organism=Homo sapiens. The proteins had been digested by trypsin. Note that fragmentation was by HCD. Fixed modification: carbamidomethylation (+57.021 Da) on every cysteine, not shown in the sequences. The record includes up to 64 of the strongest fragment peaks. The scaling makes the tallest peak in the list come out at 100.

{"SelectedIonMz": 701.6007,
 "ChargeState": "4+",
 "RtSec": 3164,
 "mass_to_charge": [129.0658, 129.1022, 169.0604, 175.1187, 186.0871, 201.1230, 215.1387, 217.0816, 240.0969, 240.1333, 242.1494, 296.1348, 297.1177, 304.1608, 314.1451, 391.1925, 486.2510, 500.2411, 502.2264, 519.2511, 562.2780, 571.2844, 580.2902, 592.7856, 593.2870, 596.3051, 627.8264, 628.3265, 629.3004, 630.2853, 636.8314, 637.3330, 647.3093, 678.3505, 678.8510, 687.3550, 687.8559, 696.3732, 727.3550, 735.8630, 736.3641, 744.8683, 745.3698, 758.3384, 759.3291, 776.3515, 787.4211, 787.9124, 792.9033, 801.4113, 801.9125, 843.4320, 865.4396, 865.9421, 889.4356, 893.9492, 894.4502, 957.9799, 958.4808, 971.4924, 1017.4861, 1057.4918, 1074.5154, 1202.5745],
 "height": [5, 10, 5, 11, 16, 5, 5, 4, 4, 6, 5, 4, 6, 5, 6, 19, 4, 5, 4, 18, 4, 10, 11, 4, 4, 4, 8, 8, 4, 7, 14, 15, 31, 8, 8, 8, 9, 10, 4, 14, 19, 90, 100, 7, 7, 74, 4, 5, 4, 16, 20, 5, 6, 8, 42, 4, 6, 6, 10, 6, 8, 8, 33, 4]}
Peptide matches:
  KEITSHFQSTLTDIQGQIEQQSER (very high, 99%)
Mods: none; Molecular formula: C118H191N35O44; Precursor error: -1.7 ppm; Explained intensity: 91%; Cleavages seen: 16 of 23; Organism: Homo sapiens
Ions assigned: 175.12 [y1 +R], 304.16 [y2 +E], 391.19 [y3 +S], 519.25 [y4 +Q], 647.31 [y5 +Q], 776.35 [y6 +E], 889.44 [y7 +I], 1017.49 [y8 +Q], 1074.52 [y9 +G], 1202.57 [y10 +Q], 843.43 [b7], 971.49 [b8 +Q], 486.25 [b8++], 580.29 [b10++ +ST], 636.83 [b11++ +L], 687.36 [b12++ +T], 744.87 [b13++ +D], 801.41 [b14++ +I], 865.44 [b15++ +Q], 893.95 [b16++ +G], 596.31 [b16+++], 957.98 [b17++ +Q], 502.23 [y4-NH3], 629.30 [y5-H2O], 630.29 [y5-NH3], 758.34 [y6-H2O], 759.33 [y6-NH3], 500.24 [y8-H2O++], 1057.49 [y9-NH3], 592.79 [y10-H2O++], 240.13 [b2-H2O], 678.35 [b6-H2O], 571.28 [b10-H2O++], 627.83 [b11-H2O++], 735.86 [b13-H2O++], 792.90 [b14-NH3++], 186.09 [int(QG)], 215.14 [int(IT)], 217.08 [int(TD)], 242.15 [int(IQ)], 314.15 [int(QGQ)], 593.29 [y10-H2O++ M+1], 628.33 [b11-H2O++ M+1], 637.33 [b11++ M+1], 687.86 [b12++ M+1], 736.36 [b13-H2O++ M+1], 745.37 [b13++ M+1], 801.91 [b14++ M+1], 865.94 [b15++ M+1], 894.45 [b16++ M+1], 958.48 [b17++ M+1]